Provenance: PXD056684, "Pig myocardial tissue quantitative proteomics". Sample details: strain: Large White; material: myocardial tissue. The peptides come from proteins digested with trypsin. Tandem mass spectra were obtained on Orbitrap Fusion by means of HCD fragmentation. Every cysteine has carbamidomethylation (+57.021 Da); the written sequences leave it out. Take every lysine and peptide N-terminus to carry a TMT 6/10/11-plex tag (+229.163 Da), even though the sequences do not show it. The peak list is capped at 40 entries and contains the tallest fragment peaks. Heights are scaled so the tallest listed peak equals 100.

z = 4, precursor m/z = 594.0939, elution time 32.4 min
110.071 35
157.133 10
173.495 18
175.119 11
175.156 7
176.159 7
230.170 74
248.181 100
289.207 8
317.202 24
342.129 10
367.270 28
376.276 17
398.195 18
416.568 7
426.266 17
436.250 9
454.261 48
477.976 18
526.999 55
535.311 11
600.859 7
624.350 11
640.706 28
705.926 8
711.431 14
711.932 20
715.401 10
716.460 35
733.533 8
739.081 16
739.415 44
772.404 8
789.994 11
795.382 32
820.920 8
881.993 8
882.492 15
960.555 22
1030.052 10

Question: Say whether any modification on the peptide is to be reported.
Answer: No modifications to list.

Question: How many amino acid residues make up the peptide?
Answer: 12 residues long.

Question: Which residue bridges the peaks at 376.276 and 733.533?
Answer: A residue mass of 357.258, that of lysine (K) with a TMT 6/10/11-plex tag, matches the observed gap of 357.257.

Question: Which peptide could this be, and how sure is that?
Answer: SHPEDFPEKDKK
Estimated probability: 0.99

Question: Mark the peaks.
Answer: immonium H = 110.071, cleaved tag = 230.170, a1+ = 289.207, b1+ = 317.202, int PED = 342.129, y2++ = 367.270, y1+ = 376.276, b5++ = 398.195, a2+ = 426.266, b2-H2O+ = 436.250, b2+ = 454.261, y6+++ = 477.976, y7+++ = 526.999, y10+++ = 640.706, y6++ = 716.460, y2+ = 733.533, y7++ = 789.994, b5+ = 795.382, b10++ = 820.920, y10++ = 960.555

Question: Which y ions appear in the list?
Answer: y1, y2, y6, y7 and y10.